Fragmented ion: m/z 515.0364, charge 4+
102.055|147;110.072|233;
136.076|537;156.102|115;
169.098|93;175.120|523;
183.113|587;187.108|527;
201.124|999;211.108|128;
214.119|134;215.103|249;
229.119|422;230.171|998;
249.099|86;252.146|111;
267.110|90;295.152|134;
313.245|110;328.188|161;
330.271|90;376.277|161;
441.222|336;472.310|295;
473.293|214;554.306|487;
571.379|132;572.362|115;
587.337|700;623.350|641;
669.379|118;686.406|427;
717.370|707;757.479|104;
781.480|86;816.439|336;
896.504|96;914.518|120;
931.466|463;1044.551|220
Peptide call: EVVNK[TMT6plex]DVLDVYIEHR [secure, 99%]
Modified residues: a TMT 6/10/11-plex tag on K5; Matched intensity: 83%; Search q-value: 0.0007; Taxon: Homo sapiens; Order not shown by the fragments: E1-V2, N4-D6, E13-H14
Ions assigned: a1 = 102.055, immonium H = 110.072, immonium Y = 136.076, y1 = 175.120, int. DV-CO = 187.108, a2 = 201.124, b2-H2O = 211.108, int. VN = 214.119, int. DV = 215.103, b2 = 229.119, whole tag = 230.171, int. EH-H2O = 249.099, int. EH = 267.110, y2-NH3 = 295.152, b3 = 328.188, y3 = 441.222, int. NK[TMT6plex] = 472.310, int. K[TMT6plex]D = 473.293, y4 = 554.306, int. VNK[TMT6plex] = 571.379, int. K[TMT6plex]DV = 572.362, int. NK[TMT6plex]D = 587.337, int. VNK[TMT6plex]D = 686.406, y5 = 717.370, b5-H2O = 781.480, y6 = 816.439, b6-H2O = 896.504, b6 = 914.518, y7 = 931.466, y8 = 1044.551

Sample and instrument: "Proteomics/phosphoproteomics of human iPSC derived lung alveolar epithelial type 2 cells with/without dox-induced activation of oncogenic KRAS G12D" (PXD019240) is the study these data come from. The analysed material came from Homo sapiens. Recorded for this sample: strain: iPSC line with NKX2-1 GFP and SFTPC tdTomato reporters; material: iPSC-derived alveolar epithelial type 2 cells; genotype: doxycycline-inducible KRAS G12D in AAVS1; extract: whole proteome; tmt mix: doxycycline vs vehicle. The protease here was trypsin. The instrument was Q Exactive HF-X. Multiply charged fragments may be listed at their singly charged m/z, since the data were charge-deconvoluted.